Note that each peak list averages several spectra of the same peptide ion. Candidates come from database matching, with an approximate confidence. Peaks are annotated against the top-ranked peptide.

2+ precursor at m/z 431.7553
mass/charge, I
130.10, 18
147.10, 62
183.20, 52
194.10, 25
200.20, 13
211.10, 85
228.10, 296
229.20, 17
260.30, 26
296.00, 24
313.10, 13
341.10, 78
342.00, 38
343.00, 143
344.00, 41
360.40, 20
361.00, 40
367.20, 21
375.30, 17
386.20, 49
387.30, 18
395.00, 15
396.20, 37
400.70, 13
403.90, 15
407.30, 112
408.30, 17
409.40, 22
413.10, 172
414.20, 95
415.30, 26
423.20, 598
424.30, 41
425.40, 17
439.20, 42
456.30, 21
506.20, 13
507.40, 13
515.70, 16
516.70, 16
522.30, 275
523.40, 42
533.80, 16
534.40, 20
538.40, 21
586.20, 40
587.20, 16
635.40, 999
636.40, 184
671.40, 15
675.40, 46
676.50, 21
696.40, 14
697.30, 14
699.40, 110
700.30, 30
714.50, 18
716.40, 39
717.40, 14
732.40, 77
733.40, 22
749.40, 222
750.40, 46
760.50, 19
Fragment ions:
635.40  y5
423.20  prec-H2O^2
228.10  b2
522.30  y4
749.40  y6
636.40  y5 M+1
407.30  y3
699.40  b6-NH3
211.10  b2-NH3
341.10  b3
732.40  y6-NH3
147.10  y1
750.40  y6 M+1
523.40  y4 M+1
439.20  b4-NH3
586.20  b5-NH3
716.40  b6
700.30  b6-NH3 M+1
260.30  y2
733.40  y6-NH3 M+1
456.30  b4
408.30  y3 M+1
587.20  b5-NH3 M+1
717.40  b6 M+1
Ranking:
* LNLDFLK - firm
Monoisotopic mass: 861.4960 Da; Matched intensity: 73%; Organism: Schizosaccharomyces pombe; Order taken from the database: none

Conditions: The sample was prepared from Schizosaccharomyces pombe. Fragmented by CID. Fragment masses are of low resolution, good to about 0.5 m/z.